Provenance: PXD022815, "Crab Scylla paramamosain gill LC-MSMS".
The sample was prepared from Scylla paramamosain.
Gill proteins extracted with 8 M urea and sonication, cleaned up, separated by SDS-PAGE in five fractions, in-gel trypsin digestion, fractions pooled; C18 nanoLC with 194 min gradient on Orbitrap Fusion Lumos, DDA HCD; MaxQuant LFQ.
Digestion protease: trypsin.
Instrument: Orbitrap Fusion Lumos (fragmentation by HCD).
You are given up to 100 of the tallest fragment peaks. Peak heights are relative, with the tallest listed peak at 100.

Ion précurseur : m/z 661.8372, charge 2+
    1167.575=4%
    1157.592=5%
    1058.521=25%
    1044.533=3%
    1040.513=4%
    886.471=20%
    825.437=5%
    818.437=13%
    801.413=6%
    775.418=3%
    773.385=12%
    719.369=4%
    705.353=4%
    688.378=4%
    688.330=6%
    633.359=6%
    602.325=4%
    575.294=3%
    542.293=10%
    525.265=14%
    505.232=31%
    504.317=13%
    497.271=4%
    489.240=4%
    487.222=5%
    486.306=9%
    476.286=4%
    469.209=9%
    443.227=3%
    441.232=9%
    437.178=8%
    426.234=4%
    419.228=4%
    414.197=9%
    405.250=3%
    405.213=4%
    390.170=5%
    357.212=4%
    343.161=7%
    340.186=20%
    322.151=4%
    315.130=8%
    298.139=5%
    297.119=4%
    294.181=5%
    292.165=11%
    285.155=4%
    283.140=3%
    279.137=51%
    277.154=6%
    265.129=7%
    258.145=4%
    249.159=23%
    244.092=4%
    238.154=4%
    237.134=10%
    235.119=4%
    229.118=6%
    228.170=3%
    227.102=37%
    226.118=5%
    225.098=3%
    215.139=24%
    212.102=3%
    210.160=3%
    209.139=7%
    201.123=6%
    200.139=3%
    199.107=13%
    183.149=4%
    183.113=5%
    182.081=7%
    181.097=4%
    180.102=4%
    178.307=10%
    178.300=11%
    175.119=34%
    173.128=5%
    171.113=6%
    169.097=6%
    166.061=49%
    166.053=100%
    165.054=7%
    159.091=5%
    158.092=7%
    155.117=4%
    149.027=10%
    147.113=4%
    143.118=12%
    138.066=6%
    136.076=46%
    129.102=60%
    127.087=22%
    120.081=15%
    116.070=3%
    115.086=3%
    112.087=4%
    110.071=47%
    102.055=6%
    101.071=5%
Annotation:
ion	m/z
y(1)	166.053
y(2)	279.137
y(4)	505.232
b(2)	277.154
b(3)	405.250
b(4)	504.317
b(5)	633.359
b(7)	818.437
b(9)	1044.533
y(2)-CH4SO	215.139
y(3)-H2O	390.170
y(4)-CH4SO	441.232
y(4)-H2O	487.222
b(4)-H2O	486.306
b(7)-NH3	801.413
a(2)	249.159
int. NAP	283.140
int. ENA-H2O	297.119
int. APE	298.139
int. ENA	315.130
int. PEL	340.186
int. VEN	343.161
int. KVE	357.212
int. VENA	414.197
Imm-E	102.055
Imm-Y	136.076
Interpretation: IYKVENAPELM(ox) (99%)
PTMs: oxidation on M11; Theoretical neutral mass: 1321.6588 Da; Explained intensity: 38%; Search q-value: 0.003; From protein: NADH dehydrogenase [ubiquinone] 1 beta subcomplex subunit 3 (O3P69_006691, A0AAW0U0F6); Residues: 159-169; Species: Scylla paramamosain; Precursor neutral mass: 1321.660 Da